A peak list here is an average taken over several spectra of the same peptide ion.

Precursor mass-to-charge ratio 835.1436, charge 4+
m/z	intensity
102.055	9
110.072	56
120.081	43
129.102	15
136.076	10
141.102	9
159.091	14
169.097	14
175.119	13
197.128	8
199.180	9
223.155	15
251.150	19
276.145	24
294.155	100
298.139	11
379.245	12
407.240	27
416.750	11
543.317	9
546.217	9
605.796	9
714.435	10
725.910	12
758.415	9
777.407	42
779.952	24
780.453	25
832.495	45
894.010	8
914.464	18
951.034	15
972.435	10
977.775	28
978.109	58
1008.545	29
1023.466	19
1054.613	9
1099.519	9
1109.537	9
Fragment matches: 175.119 is y_1 +R | 777.407 is y_6 | 914.464 is y_7 +H | 977.775 is y_23^3+ | 294.155 is b_3 +GVH | 407.240 is b_4 +L | 1099.519 is b_10 | 276.145 is b_3-18 | 129.102 is a_2 | 379.245 is a_4 | 141.102 is PA-28 internal | 169.097 is PA internal | 223.155 is HL-28 internal | 251.150 is HL internal | 546.217 is PAFDD internal | 102.055 is imm E | 110.072 is imm H | 120.081 is imm F | 136.076 is imm Y | 159.091 is imm W | 978.109 is y_23^3+ M+1
Match: GVHLPAFDDFWNNKEYVEFDHPQMFVR [0.60]

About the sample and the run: The sample is from Escherichia coli. Peptides were fragmented with HCD.